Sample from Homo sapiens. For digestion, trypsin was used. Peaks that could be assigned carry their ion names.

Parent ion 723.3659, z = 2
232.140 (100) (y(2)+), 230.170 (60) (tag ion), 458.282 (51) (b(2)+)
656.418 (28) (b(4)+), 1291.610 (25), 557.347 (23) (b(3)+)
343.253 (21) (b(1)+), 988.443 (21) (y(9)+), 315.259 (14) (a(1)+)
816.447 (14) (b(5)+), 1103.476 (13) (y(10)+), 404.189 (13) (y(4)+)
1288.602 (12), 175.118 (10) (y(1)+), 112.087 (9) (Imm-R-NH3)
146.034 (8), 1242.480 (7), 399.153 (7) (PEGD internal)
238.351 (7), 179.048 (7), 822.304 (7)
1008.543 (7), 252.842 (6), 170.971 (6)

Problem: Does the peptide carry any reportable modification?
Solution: Yes. What should be reported: a TMT 6/10/11-plex tag on the N-terminus and carbamidomethylation on C5.

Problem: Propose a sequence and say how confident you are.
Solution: [TMT6plex]-IDVVC[Carbamidomethyl]PEGDGR (99%)

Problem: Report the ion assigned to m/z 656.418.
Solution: The peak at m/z 656.418 is b(4)+: the first 4 residues (IDVV), charge 1+.

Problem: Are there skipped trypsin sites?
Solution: None were missed.

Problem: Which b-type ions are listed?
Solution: b1, b2, b3, b4 and b5.